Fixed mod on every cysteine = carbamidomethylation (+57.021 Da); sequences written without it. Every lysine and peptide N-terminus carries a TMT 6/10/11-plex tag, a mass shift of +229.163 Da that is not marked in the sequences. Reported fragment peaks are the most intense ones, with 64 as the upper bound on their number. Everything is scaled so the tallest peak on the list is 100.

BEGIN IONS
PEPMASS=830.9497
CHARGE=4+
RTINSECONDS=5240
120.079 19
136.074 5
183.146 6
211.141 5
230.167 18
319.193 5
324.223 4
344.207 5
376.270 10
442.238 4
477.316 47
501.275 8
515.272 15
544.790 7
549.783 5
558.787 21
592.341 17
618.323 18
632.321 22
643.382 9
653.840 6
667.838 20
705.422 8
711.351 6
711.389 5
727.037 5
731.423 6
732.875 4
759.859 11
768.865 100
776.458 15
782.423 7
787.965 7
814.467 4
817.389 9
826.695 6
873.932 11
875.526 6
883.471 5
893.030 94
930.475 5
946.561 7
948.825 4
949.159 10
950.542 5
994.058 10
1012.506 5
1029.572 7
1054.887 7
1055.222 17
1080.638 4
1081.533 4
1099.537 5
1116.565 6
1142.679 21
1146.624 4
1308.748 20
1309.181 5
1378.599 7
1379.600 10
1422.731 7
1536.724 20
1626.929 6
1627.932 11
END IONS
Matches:
#1 NVREATESFASDPILYRPVAVALDTK 0.99
Modified residues: only the fixed ones
Calculated monoisotopic mass: 3319.8182 Da
Mass error: -14.6 ppm
Intensity explained: 82%
Bonds covered: 18 of 25
Protein: Pyruvate kinase PKM (Pkm, P52480)
Position in protein: 90-115
Organism: Mus musculus
Observed mass: 3319.770 Da
Marked peaks:
376.270  y1 +K
477.316  y2 +T
592.341  y3 +D
705.422  y4 +L
776.458  y5 +A
875.526  y6 +V
946.561  y7 +A
1142.679  y9 +PV
731.423  y11 2+ +YR
787.965  y12 2+ +L
893.030  y14 2+ +PI
950.542  y15 2+ +D
994.058  y16 2+ +S
1029.572  y17 2+ +A
1146.624  y19 2+ +SF
344.207  b1 +N
515.272  b7 2+
1116.565  b8 +S
558.787  b8 2+
632.321  b9 2+ +F
667.838  b10 2+ +A
711.351  b11 2+ +S
1536.724  b12 +D
768.865  b12 2+
817.389  b13 2+ +P
873.932  b14 2+ +I
930.475  b15 2+ +L
727.037  b17 3+ +YR
1422.731  b24 2+
948.825  b24 3+
711.389  b4-NH3
782.423  b5-NH3
883.471  b6-NH3
442.238  b6-NH3 2+
1012.506  b7-NH3
1099.537  b8-NH3
549.783  b8-H2O 2+
759.859  b12-H2O 2+
1081.533  b17-NH3 2+
826.695  precursor-NH3 4+
183.146  int PI-CO
211.141  int PI
324.223  int PIL
643.382  int PILYR
120.079  immonium F
136.074  immonium Y
230.167  intact tag
949.159  b24 3+ M+1

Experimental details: Sample origin: Mus musculus. Experimental condition: run type: fraction series; material: striatum; mixed conditions: vehicle + L-dopa and sitagliptin + L-dopa; fraction: fraction 09. Proteins were digested with trypsin. Instrument = Orbitrap Exploris 240; fragmentation = HCD.